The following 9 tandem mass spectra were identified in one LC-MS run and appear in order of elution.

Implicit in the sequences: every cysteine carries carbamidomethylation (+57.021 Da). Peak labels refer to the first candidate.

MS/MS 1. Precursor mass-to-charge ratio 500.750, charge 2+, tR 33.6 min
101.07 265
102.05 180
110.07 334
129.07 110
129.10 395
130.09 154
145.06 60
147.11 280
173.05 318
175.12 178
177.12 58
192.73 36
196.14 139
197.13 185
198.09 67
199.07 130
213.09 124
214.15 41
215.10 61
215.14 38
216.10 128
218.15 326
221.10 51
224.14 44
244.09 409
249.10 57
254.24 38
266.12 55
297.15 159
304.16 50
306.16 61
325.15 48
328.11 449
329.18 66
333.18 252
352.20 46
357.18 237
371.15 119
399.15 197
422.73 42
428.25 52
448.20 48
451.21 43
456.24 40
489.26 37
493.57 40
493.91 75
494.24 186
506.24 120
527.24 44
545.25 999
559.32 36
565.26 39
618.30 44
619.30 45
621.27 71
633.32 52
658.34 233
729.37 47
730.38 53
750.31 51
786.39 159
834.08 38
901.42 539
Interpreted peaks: y1+ (147.11), y2+ (218.15), y3+ (333.18), y4+ (448.20), y5+ (545.25), y6+ (658.34), y7+ (729.37), y8+ (786.39), y9+ (901.42), y9++ (451.21), b2+ (215.10), b5+ (456.24), y1-H2O+ (129.10), y1-NH3+ (130.09), y5-H2O+ (527.24), b4-H2O+ (325.15), a5+ (428.25), int(DGA) (244.09), int(PDD) (328.11), int(DGAL) (357.18), int(PDDA) (399.15)
Possible sequences:
- VDGALPDDAK (very strong, 99%)
Theoretical neutral mass: 999.4873 Da

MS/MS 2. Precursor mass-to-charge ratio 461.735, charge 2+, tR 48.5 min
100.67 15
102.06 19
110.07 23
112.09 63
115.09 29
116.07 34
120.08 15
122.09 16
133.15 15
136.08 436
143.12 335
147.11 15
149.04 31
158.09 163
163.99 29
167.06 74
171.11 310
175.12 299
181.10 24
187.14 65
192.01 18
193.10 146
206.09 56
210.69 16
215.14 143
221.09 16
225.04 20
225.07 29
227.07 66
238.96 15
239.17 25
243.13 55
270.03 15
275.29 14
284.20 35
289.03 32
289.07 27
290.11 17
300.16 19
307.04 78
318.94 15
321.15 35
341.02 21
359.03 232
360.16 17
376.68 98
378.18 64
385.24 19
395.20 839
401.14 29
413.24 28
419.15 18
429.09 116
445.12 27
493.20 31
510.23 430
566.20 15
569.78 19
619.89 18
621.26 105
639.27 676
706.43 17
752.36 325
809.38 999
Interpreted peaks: y1+ (175.12), y3+ (395.20), y4+ (510.23), y5+ (639.27), y6+ (752.36), y6++ (376.68), y7+ (809.38), b2+ (171.11), b3+ (284.20), b4+ (413.24), y1-NH3+ (158.09), y2-NH3+ (321.15), y3-NH3+ (378.18), y4-NH3+ (493.20), y5-H2O+ (621.26), a2+ (143.12), a4+ (385.24), int(GY-CO) (193.10), int(LE-CO) (215.14), int(GY) (221.09), int(LE) (243.13), int(GLE) (300.16), Imm-E (102.06), Imm-R-NH3 (112.09), Imm-Y (136.08)
Possible sequences:
- LGLEDGYR (very strong, 99%)
Theoretical neutral mass: 921.4556 Da

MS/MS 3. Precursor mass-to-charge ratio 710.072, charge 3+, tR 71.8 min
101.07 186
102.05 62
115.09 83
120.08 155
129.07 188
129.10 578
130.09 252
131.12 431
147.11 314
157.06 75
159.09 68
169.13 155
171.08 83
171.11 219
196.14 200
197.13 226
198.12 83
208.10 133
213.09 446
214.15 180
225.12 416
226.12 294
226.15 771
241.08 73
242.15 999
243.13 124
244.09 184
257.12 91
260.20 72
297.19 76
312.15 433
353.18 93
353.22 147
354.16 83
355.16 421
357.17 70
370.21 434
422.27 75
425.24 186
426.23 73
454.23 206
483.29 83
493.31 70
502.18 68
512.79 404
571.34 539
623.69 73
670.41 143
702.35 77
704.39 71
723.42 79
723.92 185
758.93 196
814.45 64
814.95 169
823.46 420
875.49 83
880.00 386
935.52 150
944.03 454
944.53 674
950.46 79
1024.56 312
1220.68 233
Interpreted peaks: y1+ (147.11), y2+ (260.20), y5+ (571.34), y6+ (670.41), y9+ (1024.56), y9++ (512.79), y11+ (1220.68), y13++ (723.42), y14++ (758.93), y15++ (823.46), y16++ (880.00), y17++ (944.03), b2+ (242.15), b3+ (370.21), b4+ (483.29), y1-H2O+ (129.10), y1-NH3+ (130.09), y15-H2O++ (814.45), y15-NH3++ (814.95), y17-NH3++ (935.52), b2-NH3+ (225.12), b3-NH3+ (353.18), a2+ (214.15), precursor-NH3+++ (704.39), int(PV-CO) (169.13), int(PV) (197.13), int(PQ-CO) (198.12), int(PD) (213.09), int(PQ) (226.12), int(PK) (226.15), int(IE) (243.13), int(QQ) (257.12), int(APK) (297.19), int(VPD) (312.15), int(PQE) (355.16), int(QEV) (357.17), int(PKPV) (422.27), int(PDVI) (425.24), int(EAPK) (426.23), int(VPQE) (454.23), Imm-Q (101.07), Imm-E (102.05), y17++ isotope (944.53)
Possible sequences:
- IQQIEAPKPVPQEVPDVIK (very strong, 99%)
Theoretical neutral mass: 2127.1940 Da

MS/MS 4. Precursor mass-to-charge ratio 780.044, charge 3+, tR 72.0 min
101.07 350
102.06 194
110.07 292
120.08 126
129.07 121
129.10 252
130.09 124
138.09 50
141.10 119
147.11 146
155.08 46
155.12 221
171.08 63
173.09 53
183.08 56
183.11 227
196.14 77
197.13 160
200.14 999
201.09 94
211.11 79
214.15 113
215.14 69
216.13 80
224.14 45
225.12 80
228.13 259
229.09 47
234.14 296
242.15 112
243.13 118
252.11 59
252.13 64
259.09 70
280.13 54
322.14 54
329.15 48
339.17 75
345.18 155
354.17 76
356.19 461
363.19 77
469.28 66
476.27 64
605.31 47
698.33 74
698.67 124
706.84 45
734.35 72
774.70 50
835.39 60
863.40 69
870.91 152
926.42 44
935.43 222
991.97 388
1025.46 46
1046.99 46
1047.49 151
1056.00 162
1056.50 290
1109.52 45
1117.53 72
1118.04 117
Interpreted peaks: y1+ (147.11), y2+ (234.14), y3+ (363.19), y4+ (476.27), y5+ (605.31), y6+ (734.35), y7+ (863.40), y12++ (706.84), y14++ (835.39), y15++ (870.91), y16++ (935.43), y17++ (991.97), y18++ (1056.00), b2+ (228.13), b3+ (356.19), b4+ (469.28), y1-H2O+ (129.10), y1-NH3+ (130.09), y2-H2O+ (216.13), y3-H2O+ (345.18), y3-H2O++ (173.09), y16-H2O++ (926.42), y18-H2O++ (1046.99), y18-NH3++ (1047.49), b2-NH3+ (211.11), b3-NH3+ (339.17), b10-NH3+ (1117.53), a2+ (200.14), int(EA-H2O) (183.08), int(EA) (201.09), int(LQ-CO) (214.15), int(IE-CO) (215.14), int(IE-H2O) (225.12), int(NN) (229.09), int(LQ) (242.15), int(IE) (243.13), int(HN) (252.11), int(EE) (259.09), int(AEQ) (329.15), Imm-Q (101.07), Imm-E (102.06), Imm-H (110.07), y18++ isotope (1056.50)
Possible sequences:
- NLQIEAEQAHNNLEEEIESK (very strong, 99%)
Theoretical neutral mass: 2337.1084 Da

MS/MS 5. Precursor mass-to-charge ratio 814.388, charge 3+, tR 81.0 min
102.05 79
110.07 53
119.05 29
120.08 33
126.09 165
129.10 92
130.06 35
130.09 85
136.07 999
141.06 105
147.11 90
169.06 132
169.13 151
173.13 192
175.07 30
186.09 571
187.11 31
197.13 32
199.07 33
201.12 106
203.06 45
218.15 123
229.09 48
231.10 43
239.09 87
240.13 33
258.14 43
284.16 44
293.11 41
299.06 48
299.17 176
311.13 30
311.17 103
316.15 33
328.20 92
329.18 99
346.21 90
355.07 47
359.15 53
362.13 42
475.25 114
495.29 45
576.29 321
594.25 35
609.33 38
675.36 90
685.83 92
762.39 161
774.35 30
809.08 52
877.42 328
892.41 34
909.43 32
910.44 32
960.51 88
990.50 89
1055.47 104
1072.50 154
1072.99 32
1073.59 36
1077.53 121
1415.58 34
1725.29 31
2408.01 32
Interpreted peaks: y1+ (147.11), y2+ (218.15), y3+ (346.21), y4+ (475.25), y5+ (576.29), y6+ (675.36), y7+ (762.39), y8+ (877.42), y9+ (990.50), y10+ (1077.53), b2+ (186.09), b3+ (299.17), b5+ (495.29), b6+ (609.33), b9+ (909.43), b10+ (1072.50), y1-H2O+ (129.10), y1-NH3+ (130.09), y2-NH3+ (201.12), y3-H2O+ (328.20), y3-NH3+ (329.18), b2-NH3+ (169.06), b9-NH3+ (892.41), b10-NH3+ (1055.47), int(PV-CO) (169.13), int(DS-CO) (175.07), int(SV) (187.11), int(PV) (197.13), int(DS) (203.06), int(NN) (229.09), int(TE) (231.10), int(YE) (293.11), int(PVN) (311.17), int(SLD) (316.15), int(TEQ) (359.15), Imm-E (102.05), Imm-Y (136.07), b9+ isotope (910.44)
Possible sequences:
- ANLPVNNEGYYESLDSVTEQAK (very strong, 99%)
Theoretical neutral mass: 2440.1394 Da

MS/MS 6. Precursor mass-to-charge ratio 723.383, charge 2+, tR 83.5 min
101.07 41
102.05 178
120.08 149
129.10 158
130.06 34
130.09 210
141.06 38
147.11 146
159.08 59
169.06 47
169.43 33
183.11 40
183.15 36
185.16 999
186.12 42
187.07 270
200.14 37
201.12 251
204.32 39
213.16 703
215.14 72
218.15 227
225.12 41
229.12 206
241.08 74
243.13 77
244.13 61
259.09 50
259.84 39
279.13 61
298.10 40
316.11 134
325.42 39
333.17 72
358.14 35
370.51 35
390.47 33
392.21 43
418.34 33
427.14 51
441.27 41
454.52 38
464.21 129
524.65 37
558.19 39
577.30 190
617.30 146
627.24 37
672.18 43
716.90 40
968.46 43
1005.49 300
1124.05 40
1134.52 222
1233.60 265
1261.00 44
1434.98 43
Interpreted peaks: y1+ (147.11), y2+ (218.15), y3+ (333.17), y4+ (464.21), y5+ (577.30), y9+ (1005.49), y10+ (1134.52), y11+ (1233.60), y11++ (617.30), b2+ (213.16), b4+ (441.27), y1-H2O+ (129.10), y1-NH3+ (130.09), y2-H2O+ (200.14), y2-NH3+ (201.12), a2+ (185.16), int(EG-CO) (159.08), int(EG-H2O) (169.06), int(EG) (187.07), int(EL-CO) (215.14), int(EL-H2O) (225.12), int(VE) (229.12), int(EE-H2O) (241.08), int(EL) (243.13), int(EE) (259.09), int(EGE-H2O) (298.10), int(EGE) (316.11), Imm-E (102.05)
Possible sequences:
- LVVEGEELIMDAK (very strong, 99%)
Theoretical neutral mass: 1444.7483 Da

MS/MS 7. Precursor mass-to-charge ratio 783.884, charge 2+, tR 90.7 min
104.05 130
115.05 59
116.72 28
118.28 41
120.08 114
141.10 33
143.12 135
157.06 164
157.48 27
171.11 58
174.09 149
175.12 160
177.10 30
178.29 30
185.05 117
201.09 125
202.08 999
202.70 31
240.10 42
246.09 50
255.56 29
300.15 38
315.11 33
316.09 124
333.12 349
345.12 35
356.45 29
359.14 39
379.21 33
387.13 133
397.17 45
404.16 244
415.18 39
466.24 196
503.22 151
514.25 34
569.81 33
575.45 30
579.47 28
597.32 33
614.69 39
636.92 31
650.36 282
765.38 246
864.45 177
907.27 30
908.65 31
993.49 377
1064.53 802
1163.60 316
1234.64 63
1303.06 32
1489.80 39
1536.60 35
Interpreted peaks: y1+ (175.12), y3+ (379.21), y4+ (466.24), y6+ (650.36), y7+ (765.38), y8+ (864.45), y9+ (993.49), y10+ (1064.53), y11+ (1163.60), y12+ (1234.64), b2+ (202.08), b3+ (333.12), b4+ (404.16), b5+ (503.22), b2-NH3+ (185.05), b3-H2O+ (315.11), b3-NH3+ (316.09), b4-NH3+ (387.13), a2+ (174.09), int(AV-CO) (143.12), int(AV) (171.11), int(AE) (201.09), int(NM) (246.09), int(VAE) (300.15), int(AEVD) (415.18), Imm-M (104.05), Imm-F (120.08)
Possible sequences:
- SNMAVAEVDALSGFR (very strong, 99%)
Theoretical neutral mass: 1565.7508 Da

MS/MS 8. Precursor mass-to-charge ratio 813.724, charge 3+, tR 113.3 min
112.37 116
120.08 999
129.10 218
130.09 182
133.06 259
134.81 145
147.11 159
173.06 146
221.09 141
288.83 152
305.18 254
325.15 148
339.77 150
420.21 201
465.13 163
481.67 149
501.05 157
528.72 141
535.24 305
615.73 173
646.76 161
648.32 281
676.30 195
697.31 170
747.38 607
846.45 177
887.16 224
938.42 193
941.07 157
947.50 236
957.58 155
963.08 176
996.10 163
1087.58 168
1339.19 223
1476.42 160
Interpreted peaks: y1+ (147.11), y3+ (305.18), y4+ (420.21), y5+ (535.24), y6+ (648.32), y7+ (747.38), y8+ (846.45), y9+ (947.50), b6+ (676.30), y1-H2O+ (129.10), y1-NH3+ (130.09), int(DG) (173.06), Imm-F (120.08)
Possible sequences:
- VIDCSTPSGLDEFATVVLDDGTK (strong, 90%)
Theoretical neutral mass: 2438.1523 Da

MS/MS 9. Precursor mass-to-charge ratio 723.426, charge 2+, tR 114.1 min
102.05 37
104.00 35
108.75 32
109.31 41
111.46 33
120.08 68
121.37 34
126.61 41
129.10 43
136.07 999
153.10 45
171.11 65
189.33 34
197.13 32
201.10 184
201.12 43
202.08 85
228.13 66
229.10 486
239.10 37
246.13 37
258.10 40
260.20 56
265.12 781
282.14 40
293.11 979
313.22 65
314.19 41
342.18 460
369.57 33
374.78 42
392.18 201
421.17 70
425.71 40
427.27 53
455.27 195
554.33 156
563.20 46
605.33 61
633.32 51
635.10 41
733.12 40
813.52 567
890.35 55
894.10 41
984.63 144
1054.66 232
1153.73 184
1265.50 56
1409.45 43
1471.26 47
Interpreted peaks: y2+ (260.20), y7+ (813.52), y10+ (1054.66), y11+ (1153.73), b2+ (293.11), b3+ (392.18), b6+ (633.32), y1-H2O+ (129.10), a2+ (265.12), a6+ (605.33), int(VA) (171.11), int(PM-CO) (201.10), int(VAG) (228.13), int(PM) (229.10), int(IPM) (342.18), int(IPML) (455.27), int(PMLIV) (554.33), Imm-E (102.05), Imm-Y (136.07)
Possible sequences:
- YEVAGIPMLIVIK (strong, 90%)
Theoretical neutral mass: 1444.8364 Da

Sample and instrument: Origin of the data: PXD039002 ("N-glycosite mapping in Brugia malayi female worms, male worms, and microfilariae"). The sample was prepared from Brugia malayi. Experimental condition: material: whole worms; time: adult female; treatment: PNGase F deglycosylation in 18O water; extract: total tryptic peptides (no enrichment). Protein digestion was performed with trypsin. Fragmentation was carried out by HCD, with Q Exactive as the instrument.